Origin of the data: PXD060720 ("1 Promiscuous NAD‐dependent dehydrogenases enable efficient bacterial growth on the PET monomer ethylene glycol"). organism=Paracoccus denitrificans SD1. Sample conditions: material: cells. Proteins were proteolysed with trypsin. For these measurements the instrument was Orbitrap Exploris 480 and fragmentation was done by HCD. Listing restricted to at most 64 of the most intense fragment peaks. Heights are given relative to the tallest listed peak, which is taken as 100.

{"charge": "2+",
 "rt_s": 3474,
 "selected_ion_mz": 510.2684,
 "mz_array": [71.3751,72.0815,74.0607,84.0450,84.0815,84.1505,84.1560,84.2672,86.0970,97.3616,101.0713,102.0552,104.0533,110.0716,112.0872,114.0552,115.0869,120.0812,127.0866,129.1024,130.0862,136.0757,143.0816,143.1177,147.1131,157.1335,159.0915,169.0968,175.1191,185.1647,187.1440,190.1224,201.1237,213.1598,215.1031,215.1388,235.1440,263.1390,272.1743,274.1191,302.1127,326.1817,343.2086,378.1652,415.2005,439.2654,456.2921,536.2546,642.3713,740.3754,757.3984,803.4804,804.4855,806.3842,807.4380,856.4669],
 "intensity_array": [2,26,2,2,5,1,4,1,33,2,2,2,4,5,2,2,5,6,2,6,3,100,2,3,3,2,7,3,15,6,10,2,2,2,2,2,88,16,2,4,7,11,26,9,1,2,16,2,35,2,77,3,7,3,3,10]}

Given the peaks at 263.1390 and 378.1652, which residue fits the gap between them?
The interval measures 115.0262 and matches aspartate (D), residue mass 115.0269.

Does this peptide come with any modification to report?
No, nothing to report.

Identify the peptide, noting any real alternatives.
1. YVDWLPAR [99%]

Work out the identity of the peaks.
imm V (72.0815) | imm L/I (86.0970) | imm R-NH3 (112.0872) | imm Y (136.0757) | imm W (159.0915) | int PA (169.0968) | y1 (175.1191) | int VD (215.1031) | a2 (235.1440) | b2 (263.1390) | int DW-CO (274.1191) | int DW (302.1127) | y3-NH3 (326.1817) | y3 (343.2086) | b3 (378.1652) | int DWL (415.2005) | y4-NH3 (439.2654) | y4 (456.2921) | y5 (642.3713) | y6-NH3 (740.3754) | y6 (757.3984) | y7 (856.4669)

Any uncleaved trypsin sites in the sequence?
No, none.

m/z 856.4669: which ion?
The signal at m/z 856.4669 corresponds to y7, namely the last 7 residues (VDWLPAR), charge 1+.

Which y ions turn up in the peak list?
y1, y3, y4, y5, y6 and y7.